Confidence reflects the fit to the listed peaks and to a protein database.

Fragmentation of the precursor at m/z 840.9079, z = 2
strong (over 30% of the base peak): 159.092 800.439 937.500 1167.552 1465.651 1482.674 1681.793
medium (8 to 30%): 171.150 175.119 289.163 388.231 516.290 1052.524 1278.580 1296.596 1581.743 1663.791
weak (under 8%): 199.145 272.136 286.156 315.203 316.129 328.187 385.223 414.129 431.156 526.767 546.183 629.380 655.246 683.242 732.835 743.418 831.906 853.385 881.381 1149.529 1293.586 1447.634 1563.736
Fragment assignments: 159.092 imm(W) | 171.150 a2 | 175.119 y1 | 199.145 b2 | 272.136 y2-NH3 | 286.156 VW internal | 289.163 y2 | 316.129 WE internal | 385.223 b3 | 388.231 y3 | 431.156 WED internal | 516.290 y4 | 526.767 y9++ | 546.183 WEDD internal | 629.380 y5 | 732.835 y12-H2O++ | 743.418 y6 | 800.439 y7 | 831.906 p-H2O++ | 853.385 a7 | 881.381 b7 | 937.500 y8 | 1052.524 y9 | 1167.552 y10 | 1278.580 y11-H2O | 1293.586 b11 | 1296.596 y11 | 1465.651 y12-NH3 | 1482.674 y12 | 1563.736 y13-H2O | 1581.743 y13
Sequence: VVWEDDHGNLQVNR
Confidence in the match: very strong
Mods: none; Backbone bonds with an ion: 13 of 13; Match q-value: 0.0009; Protein: Glutamate dehydrogenase (SMACR_07546, A0A8S9A0U9); Protein positions: 51-64

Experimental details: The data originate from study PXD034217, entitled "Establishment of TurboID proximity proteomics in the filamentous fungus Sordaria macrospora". The sample was sourced from Sordaria macrospora. The sample: material: mycelium; medium: Sordaria Westergaard's medium with 50 nM biotin and 40 mg/L arginine; time: 4 days growth; treatment: biotin boost 10 µM, 30 min; extract: biotin affinity purification (Strep-Tactin). The protease used was trypsin. The instrument used was Q Exactive HF. Processing: isotope clusters collapsed and converted to charge 1; other peaks left as measured.